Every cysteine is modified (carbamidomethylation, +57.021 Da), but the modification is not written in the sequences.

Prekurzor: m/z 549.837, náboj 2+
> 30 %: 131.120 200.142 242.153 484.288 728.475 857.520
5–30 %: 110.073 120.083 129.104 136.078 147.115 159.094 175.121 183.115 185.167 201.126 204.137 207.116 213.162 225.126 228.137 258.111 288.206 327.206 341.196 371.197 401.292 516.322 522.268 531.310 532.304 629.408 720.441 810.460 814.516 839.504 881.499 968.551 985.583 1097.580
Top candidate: IQEVLDIIR (prob. 99%)
PTMs: none
Calculated monoisotopic mass: 1097.6445 Da
Matched intensity: 54%
Protein: Cyclic-di-AMP receptor (RAK27_12025, A0AAW9K7J5)
Taxon: Carnobacterium maltaromaticum
Measured neutral mass: 1097.659 Da
Annotation: 857.520 = y7+ | 242.153 = b2+ | 728.475 = y6+ | 484.288 = y8-H2O++ | 629.408 = y5+ | 175.121 = y1+ | 401.292 = y3+ | 516.322 = y4+ | 968.551 = y8-NH3+ | 225.126 = b2-NH3+ | 371.197 = b3+ | 985.583 = y8+ | 839.504 = y7-H2O+ | 258.111 = internal-QE | 288.206 = y2+
Apparently also in the isolation window: VINLLSEAGAEVIHGK (3+), giving 147.115 = y1+ | 204.137 = y2+ | 213.162 = b2+ | 327.206 = b3+ | 341.196 = y3+ | 810.460 = y8+ | 881.499 = y9+ | 1097.580 = y11+

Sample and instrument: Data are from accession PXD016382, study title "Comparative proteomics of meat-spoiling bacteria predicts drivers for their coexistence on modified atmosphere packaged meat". The sample: material: bacterial cells; medium: meat simulation medium; time: exponential growth phase. Proteolysis: trypsin. Spectra from Q Exactive HF-X, fragmentation method HCD.